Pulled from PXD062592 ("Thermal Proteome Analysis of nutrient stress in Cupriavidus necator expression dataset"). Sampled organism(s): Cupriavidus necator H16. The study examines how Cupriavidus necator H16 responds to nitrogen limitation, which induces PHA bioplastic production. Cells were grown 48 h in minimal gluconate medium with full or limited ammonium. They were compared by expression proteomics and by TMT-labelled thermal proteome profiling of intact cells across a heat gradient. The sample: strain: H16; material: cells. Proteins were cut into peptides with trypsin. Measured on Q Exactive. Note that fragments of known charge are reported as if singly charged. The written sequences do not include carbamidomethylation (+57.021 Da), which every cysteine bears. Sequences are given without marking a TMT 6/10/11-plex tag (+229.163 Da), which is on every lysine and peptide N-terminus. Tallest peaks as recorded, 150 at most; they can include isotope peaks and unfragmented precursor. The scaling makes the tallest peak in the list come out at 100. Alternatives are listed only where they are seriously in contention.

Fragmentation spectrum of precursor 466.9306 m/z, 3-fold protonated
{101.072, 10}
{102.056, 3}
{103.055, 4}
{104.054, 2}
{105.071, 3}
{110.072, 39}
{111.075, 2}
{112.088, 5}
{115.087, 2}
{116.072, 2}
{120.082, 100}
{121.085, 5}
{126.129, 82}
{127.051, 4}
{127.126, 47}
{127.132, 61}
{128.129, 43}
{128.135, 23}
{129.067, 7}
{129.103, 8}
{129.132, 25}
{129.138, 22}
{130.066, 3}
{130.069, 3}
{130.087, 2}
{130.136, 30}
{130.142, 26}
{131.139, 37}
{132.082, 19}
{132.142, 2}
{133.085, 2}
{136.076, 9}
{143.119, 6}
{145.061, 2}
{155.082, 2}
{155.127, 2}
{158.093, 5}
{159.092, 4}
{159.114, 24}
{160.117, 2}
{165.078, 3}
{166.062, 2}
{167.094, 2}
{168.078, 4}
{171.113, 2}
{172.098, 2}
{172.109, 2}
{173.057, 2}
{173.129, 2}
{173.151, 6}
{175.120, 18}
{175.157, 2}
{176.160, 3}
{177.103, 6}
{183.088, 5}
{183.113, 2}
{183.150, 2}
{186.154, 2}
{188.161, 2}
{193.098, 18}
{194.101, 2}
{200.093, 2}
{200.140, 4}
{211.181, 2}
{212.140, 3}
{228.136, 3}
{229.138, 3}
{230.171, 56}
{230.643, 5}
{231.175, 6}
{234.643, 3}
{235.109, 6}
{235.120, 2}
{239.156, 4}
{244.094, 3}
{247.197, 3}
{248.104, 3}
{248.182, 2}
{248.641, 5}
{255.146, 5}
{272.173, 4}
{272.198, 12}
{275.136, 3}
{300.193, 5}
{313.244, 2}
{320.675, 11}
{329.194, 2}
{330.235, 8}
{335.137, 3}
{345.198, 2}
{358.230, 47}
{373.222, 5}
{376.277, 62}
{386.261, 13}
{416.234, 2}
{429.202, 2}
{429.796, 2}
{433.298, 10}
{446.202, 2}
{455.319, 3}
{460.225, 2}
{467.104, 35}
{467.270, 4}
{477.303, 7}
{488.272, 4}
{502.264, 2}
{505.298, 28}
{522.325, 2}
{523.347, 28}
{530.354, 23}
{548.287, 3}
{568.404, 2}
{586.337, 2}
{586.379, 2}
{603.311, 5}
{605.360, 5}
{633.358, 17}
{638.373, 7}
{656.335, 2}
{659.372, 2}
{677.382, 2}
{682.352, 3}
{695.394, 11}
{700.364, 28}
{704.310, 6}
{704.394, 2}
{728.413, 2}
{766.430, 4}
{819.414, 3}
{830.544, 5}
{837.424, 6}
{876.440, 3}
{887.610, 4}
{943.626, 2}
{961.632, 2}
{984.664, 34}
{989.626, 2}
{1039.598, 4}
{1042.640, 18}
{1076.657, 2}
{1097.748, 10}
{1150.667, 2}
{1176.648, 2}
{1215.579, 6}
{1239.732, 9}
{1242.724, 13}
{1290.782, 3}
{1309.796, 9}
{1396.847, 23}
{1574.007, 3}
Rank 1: QFQAGDFK, probability 99%
PTMs: only the fixed ones | Monoisotopic mass: 1397.7709 Da | Precursor error: -0.7 ppm | Matched intensity: 55% | Bond coverage: 7 of 7 | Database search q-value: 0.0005 | Protein match: Cell division coordinator CpoB (cpoB, Q0K7W7) | Location: 141-148 | Observed mass: 1397.770 Da
Assigned peaks:
mz,ion
101.07,Q immonium
120.08,F immonium
121.09,F immonium iso1
126.13,reporter
127.13,reporter
127.13,reporter
128.13,reporter
128.14,reporter
129.13,reporter
129.14,reporter
130.14,reporter
130.14,reporter
131.14,reporter
132.14,reporter iso1
230.17,intact tag
231.18,intact tag iso1
244.09,AGD internal
330.24,a1
358.23,b1
376.28,y1
477.30,a2
488.27,b2-17
505.30,b2
523.35,y2
605.36,a3
633.36,b3
638.37,y3
677.38,y4-18
695.39,y4
704.39,b4
766.43,y5
876.44,b6